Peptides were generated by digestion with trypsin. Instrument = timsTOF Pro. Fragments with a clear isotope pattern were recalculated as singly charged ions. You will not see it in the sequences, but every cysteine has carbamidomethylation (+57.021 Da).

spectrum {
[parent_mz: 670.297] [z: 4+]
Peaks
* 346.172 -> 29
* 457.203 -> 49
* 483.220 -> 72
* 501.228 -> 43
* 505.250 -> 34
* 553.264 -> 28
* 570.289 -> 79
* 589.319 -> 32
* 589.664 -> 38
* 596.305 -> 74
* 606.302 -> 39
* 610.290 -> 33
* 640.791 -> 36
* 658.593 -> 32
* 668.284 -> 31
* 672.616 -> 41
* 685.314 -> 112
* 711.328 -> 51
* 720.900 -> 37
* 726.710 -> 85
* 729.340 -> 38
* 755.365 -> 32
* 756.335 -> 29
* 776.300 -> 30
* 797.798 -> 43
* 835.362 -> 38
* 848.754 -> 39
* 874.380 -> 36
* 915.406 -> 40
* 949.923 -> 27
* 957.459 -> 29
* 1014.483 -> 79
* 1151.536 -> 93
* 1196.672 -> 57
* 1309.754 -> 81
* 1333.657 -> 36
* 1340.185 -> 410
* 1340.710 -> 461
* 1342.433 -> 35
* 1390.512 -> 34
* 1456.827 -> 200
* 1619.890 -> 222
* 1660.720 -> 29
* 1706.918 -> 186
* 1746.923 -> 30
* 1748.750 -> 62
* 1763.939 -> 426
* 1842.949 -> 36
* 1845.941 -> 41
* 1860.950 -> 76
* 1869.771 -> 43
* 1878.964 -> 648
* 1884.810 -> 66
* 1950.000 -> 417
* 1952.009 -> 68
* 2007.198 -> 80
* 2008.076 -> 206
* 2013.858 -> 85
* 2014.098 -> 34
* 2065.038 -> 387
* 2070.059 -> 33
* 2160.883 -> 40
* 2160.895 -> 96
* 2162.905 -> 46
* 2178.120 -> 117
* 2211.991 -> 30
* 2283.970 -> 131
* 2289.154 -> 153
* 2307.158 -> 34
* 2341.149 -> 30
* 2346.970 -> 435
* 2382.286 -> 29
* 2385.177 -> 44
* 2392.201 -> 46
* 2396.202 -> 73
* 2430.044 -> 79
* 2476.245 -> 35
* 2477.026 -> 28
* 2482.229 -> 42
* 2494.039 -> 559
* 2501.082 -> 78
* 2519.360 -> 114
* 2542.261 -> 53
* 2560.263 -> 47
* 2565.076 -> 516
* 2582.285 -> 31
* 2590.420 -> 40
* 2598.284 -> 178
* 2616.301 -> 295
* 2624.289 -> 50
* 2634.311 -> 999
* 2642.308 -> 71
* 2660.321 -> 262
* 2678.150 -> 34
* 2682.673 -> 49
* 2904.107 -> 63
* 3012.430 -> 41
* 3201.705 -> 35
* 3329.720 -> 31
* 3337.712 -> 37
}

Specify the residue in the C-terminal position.
Arginine, i.e. R.

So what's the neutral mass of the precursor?
The value is 2677.159 Da, the product of (m/z − 1.00728) and 4.

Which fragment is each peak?
505.250,y4+
606.302,y5+
957.459,y8+
1014.483,y9+
1151.536,y10+
640.791,y11++
1660.720,y14+
874.380,y15++
1884.810,y16+
2013.858,y17+
2160.895,y18+
2346.970,y19+
2494.039,y20+
2565.076,y21+
835.362,b21+++
2430.044,y20-CH4SO+
2477.026,y20-NH3+
2501.082,y21-CH4SO+
457.203,b7-H2O++
2678.150,p+

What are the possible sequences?
1. IAFWM[+15.9949]EHSHDQEHGGFFTCLGR (95%)

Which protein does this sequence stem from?
N-acylglucosamine 2-epimerase (Renbp, P82343), residues 23 to 44.